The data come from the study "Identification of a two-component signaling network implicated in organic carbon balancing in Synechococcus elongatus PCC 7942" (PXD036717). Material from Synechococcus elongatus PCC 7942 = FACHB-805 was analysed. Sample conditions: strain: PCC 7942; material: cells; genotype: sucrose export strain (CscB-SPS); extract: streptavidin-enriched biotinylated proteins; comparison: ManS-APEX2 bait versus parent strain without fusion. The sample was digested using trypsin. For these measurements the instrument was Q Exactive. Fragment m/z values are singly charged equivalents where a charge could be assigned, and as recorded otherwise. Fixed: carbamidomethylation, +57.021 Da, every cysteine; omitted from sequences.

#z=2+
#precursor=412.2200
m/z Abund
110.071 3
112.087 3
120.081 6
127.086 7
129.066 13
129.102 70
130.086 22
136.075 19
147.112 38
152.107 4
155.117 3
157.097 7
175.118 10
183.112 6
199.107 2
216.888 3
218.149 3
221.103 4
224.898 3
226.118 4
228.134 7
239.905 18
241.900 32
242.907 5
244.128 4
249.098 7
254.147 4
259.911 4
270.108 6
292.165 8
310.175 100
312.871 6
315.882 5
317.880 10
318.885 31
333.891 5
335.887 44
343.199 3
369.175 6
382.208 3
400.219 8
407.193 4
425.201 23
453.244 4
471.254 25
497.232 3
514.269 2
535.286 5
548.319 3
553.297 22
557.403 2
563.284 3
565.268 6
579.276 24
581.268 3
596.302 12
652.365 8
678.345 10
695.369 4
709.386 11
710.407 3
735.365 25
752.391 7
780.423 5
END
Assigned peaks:
y1: 147.112
y2: 310.175
y3: 425.201
y4: 596.302
y5: 695.369
y6: 752.391
b2: 129.066
b3: 228.134
y1-H2O: 129.102
y1-NH3: 130.086
y2-H2O: 292.165
y3-H2O: 407.193
y4-NH3: 579.276
y5-NH3: 678.345
y6-NH3: 735.365
b4-NH3: 382.208
b5-NH3: 497.232
int. GV: 157.097
Y immonium: 136.075
ID: AGVK[+43.0058]DYK
Chance of being right: 0.85
Close rivals: other [0.15]
Monoisotopic mass: 822.4236 Da | Error: +2.3 ppm | Matched intensity: 52% | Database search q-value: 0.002 | Protein match: Ribulose bisphosphate carboxylase large chain (cbbL, Q31NB3) | Position in protein: 12-18 | Observed mass: 822.425 Da